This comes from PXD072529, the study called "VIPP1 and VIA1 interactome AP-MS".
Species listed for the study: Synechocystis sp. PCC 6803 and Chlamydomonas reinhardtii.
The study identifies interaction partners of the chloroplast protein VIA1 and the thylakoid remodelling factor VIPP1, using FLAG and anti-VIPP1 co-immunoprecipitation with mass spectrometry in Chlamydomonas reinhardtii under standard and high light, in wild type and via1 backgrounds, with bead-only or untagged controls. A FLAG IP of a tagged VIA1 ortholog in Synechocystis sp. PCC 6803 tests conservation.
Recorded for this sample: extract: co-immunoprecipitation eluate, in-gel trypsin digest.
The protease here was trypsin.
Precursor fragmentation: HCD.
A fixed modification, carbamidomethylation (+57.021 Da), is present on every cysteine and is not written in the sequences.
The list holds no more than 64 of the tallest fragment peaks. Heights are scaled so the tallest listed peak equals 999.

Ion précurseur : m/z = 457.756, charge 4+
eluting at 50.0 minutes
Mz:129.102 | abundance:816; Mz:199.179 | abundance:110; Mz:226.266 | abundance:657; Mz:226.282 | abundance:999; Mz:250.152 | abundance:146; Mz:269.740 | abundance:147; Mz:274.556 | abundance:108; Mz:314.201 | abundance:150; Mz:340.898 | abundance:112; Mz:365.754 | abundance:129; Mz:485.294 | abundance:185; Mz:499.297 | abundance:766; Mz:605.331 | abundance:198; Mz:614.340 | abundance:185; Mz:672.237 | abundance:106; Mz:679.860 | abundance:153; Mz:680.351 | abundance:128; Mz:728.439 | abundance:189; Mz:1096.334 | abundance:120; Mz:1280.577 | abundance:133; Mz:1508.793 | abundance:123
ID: ILDKMEEAGLTKPVQR (0.90)
Modifications: none
Bond coverage: 6 of 15
From protein: ABC transporter domain-containing protein (CHLRE_11g467781v5, A0A2K3D802)
Taxon: Chlamydomonas reinhardtii
Observed mass: 1826.995 Da
Residues whose order the peaks leave open: I1-K4, A8-L10, P13-R16
Assignments:
Mz:129.102 | abundance:816 | ion:none; Mz:199.179 | abundance:110 | ion:a2; Mz:226.266 | abundance:657 | ion:none; Mz:226.282 | abundance:999 | ion:none; Mz:250.152 | abundance:146 | ion:y4 2+; Mz:269.740 | abundance:147 | ion:none; Mz:274.556 | abundance:108 | ion:none; Mz:314.201 | abundance:150 | ion:y5 2+; Mz:340.898 | abundance:112 | ion:none; Mz:365.754 | abundance:129 | ion:none; Mz:485.294 | abundance:185 | ion:y9 2+; Mz:499.297 | abundance:766 | ion:y4; Mz:605.331 | abundance:198 | ion:y11-H2O 2+; Mz:614.340 | abundance:185 | ion:y11 2+; Mz:672.237 | abundance:106 | ion:none; Mz:679.860 | abundance:153 | ion:y12 2+; Mz:680.351 | abundance:128 | ion:none; Mz:728.439 | abundance:189 | ion:y6; Mz:1096.334 | abundance:120 | ion:none; Mz:1280.577 | abundance:133 | ion:none; Mz:1508.793 | abundance:123 | ion:b14-NH3